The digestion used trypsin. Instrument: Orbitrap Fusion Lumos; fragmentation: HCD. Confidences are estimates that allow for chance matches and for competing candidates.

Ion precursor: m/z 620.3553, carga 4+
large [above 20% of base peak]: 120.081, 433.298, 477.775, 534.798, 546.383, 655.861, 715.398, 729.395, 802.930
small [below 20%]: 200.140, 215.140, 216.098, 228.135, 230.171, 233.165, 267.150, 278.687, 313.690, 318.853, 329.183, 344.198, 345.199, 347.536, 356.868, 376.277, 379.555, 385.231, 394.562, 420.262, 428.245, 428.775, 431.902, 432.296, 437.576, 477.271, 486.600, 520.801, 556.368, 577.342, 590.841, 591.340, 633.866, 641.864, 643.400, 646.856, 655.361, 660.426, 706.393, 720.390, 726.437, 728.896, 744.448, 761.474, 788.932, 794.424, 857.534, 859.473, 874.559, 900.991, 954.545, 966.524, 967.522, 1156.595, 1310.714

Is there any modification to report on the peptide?
Yes. On the peptide: a TMT 6/10/11-plex tag on the N-terminus, a TMT 6/10/11-plex tag on K3 and a TMT 6/10/11-plex tag on K15.

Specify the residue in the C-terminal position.
The residue is lysine (K).

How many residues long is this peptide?
15 residues in total.

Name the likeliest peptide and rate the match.
(tmt)-DHK(tmt)DNLEFFLTNLGK(tmt) [confident, 99%]

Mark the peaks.
- imm(F), 120.08
- internal NL-CO, 200.14
- internal LT, 215.14
- internal TN, 216.10
- internal NL, 228.14
- whole tag, 230.17
- b4^3, 318.85
- internal LTN, 329.18
- b1, 345.20
- b5^3, 356.87
- y1, 376.28
- b6^3, 394.56
- b3^2, 420.26
- y6-H2O^2, 428.78
- y2, 433.30
- b7^3, 437.58
- b4^2, 477.78
- b8^3, 486.60
- b5^2, 534.80
- y3, 546.38
- b6^2, 591.34
- y4-NH3, 643.40
- b7-H2O^2, 646.86
- b7^2, 655.86
- y4, 660.43
- b8-H2O^2, 720.39
- b8^2, 729.40
- y5-NH3, 744.45
- y5, 761.47
- b9-NH3^2, 794.42
- b9^2, 802.93
- y6-NH3, 857.53
- b10^2, 859.47
- y6, 874.56
- b11-H2O^2, 900.99
- b4, 954.55
- b7, 1310.71

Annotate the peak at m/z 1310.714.
For m/z 1310.714, the assignment is b7: the first 7 residues (DHKDNLE), charge 1+.

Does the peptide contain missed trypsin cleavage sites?
1, on the C-terminal side of K3.

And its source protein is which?
Fatty acid synthase (Fasn, G3GXD7), residues 788 to 802 (other genes whose proteins hold it: 1).